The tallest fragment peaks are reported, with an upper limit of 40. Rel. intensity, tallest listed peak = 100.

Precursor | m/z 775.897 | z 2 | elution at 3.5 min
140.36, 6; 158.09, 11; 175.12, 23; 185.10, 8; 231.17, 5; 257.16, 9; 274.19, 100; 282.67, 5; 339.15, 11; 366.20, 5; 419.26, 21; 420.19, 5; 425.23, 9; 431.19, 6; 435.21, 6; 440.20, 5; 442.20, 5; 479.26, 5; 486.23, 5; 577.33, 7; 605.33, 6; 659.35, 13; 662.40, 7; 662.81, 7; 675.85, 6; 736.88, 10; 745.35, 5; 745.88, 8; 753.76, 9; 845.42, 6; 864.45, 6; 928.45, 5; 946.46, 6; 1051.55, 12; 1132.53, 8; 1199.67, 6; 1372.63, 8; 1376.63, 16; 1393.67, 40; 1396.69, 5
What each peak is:
175.12 y1+
274.19 y2+
659.35 y6+
845.42 y8+
946.46 y9+
1132.53 y10+
419.26 b1+
605.33 b2+
158.09 y1-NH3+
257.16 y2-NH3+
486.23 y4-NH3+
928.45 y9-H2O+
577.33 a2+
Proposed peptide: [TMTpro]-NWTGEGVNDVR - firm, 99%
PTMs: a TMTpro tag on the N-terminus
Calculated monoisotopic mass: 1549.7810 Da
Intensity explained: 49%
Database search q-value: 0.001
Source protein: Drebrin-like protein (DBNL, Q9UJU6)
Residues: 83-93
Taxon: Homo sapiens
Observed mass: 1549.779 Da
Cleavage: one end was not made by the enzyme
Residues whose order the peaks leave open: G4-E5, G6-D9

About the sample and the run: Taxonomy: Homo sapiens. Sample conditions: run type: fraction series; material: spinal cord tissue; extract: high-pH reversed-phase peptide fraction; fraction: 55. Digested with trypsin. Instrument used: Orbitrap Astral. Fragmentation used: HCD.